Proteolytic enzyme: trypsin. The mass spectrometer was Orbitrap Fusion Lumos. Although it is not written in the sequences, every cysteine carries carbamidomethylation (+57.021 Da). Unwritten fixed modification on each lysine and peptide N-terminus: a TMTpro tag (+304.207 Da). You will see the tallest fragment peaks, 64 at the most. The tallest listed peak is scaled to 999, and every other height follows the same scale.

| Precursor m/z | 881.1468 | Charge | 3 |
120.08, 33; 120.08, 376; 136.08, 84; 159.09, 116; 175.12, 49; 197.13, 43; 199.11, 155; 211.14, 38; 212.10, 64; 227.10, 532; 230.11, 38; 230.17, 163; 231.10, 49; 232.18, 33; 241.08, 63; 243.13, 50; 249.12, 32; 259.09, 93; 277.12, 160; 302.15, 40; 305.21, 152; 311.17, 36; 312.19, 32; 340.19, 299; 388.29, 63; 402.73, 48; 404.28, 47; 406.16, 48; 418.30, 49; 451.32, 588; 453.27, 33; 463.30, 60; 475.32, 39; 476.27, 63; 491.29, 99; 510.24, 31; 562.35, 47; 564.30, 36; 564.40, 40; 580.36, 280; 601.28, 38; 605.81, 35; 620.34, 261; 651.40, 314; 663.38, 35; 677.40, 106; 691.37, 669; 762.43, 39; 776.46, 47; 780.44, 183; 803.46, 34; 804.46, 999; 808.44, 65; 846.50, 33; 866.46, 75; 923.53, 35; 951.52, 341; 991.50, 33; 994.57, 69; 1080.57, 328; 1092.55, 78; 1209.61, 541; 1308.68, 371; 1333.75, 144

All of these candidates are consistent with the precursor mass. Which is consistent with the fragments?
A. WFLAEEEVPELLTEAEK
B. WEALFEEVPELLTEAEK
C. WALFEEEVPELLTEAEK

Option B: WEALFEEVPELLTEAEK. Matched b and y ions by option: 11 for A, 14 for B and 11 for C.

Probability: 99%
Peak assignments:
- imm(F), 120.08
- imm(W), 159.09
- int. VP, 197.13
- int. PE-CO, 199.11
- int. PE, 227.10
- int. TE, 231.10
- int. EE-H2O, 241.08
- int. EL, 243.13
- int. FE-CO, 249.12
- int. EE, 259.09
- int. FE, 277.12
- whole tag, 305.21
- int. PEL, 340.19
- int. FEE, 406.16
- y1, 451.32
- int. PELL, 453.27
- a1, 463.30
- b1, 491.29
- y2-H2O, 562.35
- y2, 580.36
- b2, 620.34
- y3, 651.40
- a3, 663.38
- b3, 691.37
- y4-H2O, 762.43
- a4, 776.46
- y4, 780.44
- b4, 804.46
- a5, 923.53
- b5, 951.52
- y6, 994.57
- b6, 1080.57
- b7, 1209.61
- b8, 1308.68
- y9, 1333.75